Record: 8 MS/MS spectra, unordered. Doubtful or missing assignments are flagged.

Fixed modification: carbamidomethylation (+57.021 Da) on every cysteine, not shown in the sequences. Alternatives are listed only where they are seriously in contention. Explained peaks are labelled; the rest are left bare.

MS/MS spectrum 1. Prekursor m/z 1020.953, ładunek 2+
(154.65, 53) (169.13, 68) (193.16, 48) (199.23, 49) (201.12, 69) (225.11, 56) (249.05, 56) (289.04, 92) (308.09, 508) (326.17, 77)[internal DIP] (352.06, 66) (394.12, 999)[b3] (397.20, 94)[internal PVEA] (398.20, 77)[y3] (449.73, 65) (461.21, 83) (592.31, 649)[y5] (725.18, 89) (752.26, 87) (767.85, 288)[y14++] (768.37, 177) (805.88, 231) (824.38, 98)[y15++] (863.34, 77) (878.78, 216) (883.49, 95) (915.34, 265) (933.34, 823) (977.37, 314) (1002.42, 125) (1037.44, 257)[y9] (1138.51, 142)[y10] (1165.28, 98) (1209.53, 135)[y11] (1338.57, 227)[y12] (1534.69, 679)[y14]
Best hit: YDDIPVEATGNNCPPHIE
Chance of being right: 0.90
Elemental formula: C87H129N23O32S
Calculated monoisotopic mass: 2039.8895 Da

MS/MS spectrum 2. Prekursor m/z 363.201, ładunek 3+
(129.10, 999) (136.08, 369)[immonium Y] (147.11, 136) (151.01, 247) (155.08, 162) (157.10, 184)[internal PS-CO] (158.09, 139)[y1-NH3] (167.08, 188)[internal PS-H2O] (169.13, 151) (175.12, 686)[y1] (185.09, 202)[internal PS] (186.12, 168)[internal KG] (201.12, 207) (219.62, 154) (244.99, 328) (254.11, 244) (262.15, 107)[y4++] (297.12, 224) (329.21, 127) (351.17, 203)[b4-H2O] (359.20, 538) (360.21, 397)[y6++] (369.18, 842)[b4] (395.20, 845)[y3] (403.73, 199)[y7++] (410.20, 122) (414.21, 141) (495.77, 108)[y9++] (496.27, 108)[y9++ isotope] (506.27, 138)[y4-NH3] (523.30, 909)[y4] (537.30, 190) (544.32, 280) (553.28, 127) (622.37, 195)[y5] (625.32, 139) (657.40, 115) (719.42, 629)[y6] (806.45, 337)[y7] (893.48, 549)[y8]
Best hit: PPSSPVKGYR
Chance of being right: 0.99
Elemental formula: C49H78N14O14
Calculated monoisotopic mass: 1086.5822 Da

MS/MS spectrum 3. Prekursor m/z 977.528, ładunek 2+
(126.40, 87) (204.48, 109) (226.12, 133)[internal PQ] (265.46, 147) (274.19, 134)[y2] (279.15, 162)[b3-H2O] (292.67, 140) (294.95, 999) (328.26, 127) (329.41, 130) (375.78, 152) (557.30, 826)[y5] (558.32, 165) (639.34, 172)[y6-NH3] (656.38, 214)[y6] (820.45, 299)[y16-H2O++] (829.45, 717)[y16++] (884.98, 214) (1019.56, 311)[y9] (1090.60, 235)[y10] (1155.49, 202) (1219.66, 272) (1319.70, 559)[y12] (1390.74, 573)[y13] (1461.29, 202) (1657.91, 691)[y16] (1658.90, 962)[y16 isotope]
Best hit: APQPGLATQAYSLVGPEVR
Chance of being right: 0.90
Elemental formula: C87H140N24O27
Calculated monoisotopic mass: 1953.0320 Da

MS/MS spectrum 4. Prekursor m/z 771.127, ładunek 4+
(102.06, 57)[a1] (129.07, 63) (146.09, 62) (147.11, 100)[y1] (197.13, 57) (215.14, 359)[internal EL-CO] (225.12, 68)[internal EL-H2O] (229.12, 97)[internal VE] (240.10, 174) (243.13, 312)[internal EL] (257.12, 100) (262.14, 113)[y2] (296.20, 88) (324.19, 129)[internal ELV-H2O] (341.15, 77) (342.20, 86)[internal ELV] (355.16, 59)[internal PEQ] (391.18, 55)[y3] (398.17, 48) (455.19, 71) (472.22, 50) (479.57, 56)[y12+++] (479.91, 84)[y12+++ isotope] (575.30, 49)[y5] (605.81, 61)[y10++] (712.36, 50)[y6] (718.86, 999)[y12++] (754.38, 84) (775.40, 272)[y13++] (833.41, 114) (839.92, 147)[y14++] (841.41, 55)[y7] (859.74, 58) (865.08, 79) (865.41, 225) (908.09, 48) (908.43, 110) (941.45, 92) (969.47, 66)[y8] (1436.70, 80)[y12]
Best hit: [+42.0106]-SDSRELVEGEMKELPEQLQEHAIEDK
Chance of being right: 0.90
Elemental formula: C129H209N35O50S
Calculated monoisotopic mass: 3080.4608 Da

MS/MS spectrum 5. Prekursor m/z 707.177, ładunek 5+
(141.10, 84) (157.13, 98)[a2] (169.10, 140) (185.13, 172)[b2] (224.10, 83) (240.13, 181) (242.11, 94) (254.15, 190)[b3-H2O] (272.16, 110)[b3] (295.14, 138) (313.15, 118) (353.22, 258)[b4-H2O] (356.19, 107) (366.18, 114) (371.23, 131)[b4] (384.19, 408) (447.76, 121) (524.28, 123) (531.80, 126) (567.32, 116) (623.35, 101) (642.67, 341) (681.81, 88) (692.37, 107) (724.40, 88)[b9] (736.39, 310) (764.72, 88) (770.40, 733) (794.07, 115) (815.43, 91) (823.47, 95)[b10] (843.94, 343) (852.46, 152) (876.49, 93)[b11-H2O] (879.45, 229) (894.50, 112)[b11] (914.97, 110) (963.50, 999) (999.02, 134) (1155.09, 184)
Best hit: LASVPAGGAVAVSAAPGSAAPAAGSAPAAAEEKKDEKKE
Chance of being right: 0.60
Also possible: none of these 0.40

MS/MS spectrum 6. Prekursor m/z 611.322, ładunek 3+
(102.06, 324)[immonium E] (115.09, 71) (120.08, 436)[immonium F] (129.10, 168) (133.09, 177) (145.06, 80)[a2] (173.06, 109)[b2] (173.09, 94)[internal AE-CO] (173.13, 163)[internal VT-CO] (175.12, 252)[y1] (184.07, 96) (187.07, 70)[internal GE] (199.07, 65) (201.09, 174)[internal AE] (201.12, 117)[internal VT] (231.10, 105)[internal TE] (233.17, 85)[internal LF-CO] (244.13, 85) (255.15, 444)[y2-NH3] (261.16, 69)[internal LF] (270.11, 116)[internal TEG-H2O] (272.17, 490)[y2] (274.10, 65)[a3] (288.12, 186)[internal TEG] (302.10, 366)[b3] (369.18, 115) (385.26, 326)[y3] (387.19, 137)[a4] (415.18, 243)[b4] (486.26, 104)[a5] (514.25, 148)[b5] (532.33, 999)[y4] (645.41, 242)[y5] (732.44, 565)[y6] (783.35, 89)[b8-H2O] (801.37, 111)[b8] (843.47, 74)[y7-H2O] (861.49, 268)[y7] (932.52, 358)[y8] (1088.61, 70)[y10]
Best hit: N[+0.9840]GELVTEGVAESLFLPR
Chance of being right: 0.99
Elemental formula: C81H130N20O28
Calculated monoisotopic mass: 1830.9363 Da

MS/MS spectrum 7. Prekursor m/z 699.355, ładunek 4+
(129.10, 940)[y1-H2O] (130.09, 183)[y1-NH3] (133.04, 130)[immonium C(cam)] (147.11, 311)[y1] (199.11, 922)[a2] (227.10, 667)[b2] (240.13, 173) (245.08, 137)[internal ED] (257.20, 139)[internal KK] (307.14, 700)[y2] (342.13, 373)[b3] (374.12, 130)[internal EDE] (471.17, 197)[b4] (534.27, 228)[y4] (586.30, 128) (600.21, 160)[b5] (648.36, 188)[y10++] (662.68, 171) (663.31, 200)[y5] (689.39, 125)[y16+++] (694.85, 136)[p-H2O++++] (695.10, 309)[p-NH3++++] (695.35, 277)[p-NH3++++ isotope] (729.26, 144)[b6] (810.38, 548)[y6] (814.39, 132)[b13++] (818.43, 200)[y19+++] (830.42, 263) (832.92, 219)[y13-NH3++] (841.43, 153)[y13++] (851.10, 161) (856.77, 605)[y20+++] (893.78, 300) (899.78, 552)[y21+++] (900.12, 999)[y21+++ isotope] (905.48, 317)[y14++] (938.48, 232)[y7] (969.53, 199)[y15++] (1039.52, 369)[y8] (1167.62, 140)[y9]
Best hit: PEDEEEKKKQEEKKTKFENLCK
Chance of being right: 0.99
Elemental formula: C119H196N32O43S
Calculated monoisotopic mass: 2793.3855 Da

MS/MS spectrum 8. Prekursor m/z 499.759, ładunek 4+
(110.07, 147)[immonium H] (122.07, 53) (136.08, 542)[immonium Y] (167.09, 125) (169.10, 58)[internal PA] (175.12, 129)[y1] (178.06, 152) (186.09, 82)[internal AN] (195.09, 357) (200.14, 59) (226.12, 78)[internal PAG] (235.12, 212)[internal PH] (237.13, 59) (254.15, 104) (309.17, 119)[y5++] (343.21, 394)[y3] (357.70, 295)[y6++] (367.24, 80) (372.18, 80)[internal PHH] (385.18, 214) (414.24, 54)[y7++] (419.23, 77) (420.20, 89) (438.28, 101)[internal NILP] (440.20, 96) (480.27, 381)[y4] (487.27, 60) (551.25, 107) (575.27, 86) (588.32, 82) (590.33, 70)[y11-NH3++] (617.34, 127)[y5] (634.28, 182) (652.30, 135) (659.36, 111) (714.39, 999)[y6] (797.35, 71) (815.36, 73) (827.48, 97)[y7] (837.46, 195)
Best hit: [+42.0106]-HPAGMTYAANILPHHPAR
Chance of being right: 0.90
Elemental formula: C89H134N28O23S
Calculated monoisotopic mass: 1994.9897 Da

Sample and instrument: Species: Homo sapiens. Fragmented using HCD.